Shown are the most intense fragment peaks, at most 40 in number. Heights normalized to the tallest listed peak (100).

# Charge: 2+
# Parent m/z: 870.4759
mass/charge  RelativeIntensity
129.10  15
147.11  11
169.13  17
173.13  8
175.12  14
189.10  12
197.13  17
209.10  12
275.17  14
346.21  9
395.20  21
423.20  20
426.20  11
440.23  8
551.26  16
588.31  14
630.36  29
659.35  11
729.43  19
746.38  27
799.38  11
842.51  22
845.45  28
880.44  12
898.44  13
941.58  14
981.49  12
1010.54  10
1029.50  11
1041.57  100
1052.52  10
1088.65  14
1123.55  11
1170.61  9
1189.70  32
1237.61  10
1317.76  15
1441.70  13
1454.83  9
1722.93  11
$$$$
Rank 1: VDAHQTFVIVGGGLAGAK
Reliability: very strong, 99%
Next best: none
Molecular formula: C78H126N22O23 | Calculated mass: 1738.9366 Da | Explained intensity: 43% | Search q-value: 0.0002
Fragment annotation: 129.10 y1-H2O, 147.11 y1, 275.17 y3, 346.21 y4, 395.20 a4, 423.20 b4, 551.26 b5, 630.36 y8, 729.43 y9, 799.38 b7, 842.51 y10, 880.44 b8-H2O, 898.44 b8, 941.58 y11, 1088.65 y12, 1189.70 y13, 1317.76 y14

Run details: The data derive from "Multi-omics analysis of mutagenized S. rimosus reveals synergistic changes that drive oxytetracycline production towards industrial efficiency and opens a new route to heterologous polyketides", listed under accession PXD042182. The sample is from Streptomyces rimosus subsp. rimosus. Recorded for this sample: material: cells. The digesting enzyme was trypsin. The experiment used Q Exactive HF as its mass spectrometer. Where isotope peaks gave a fragment's charge, it was converted to its singly charged m/z.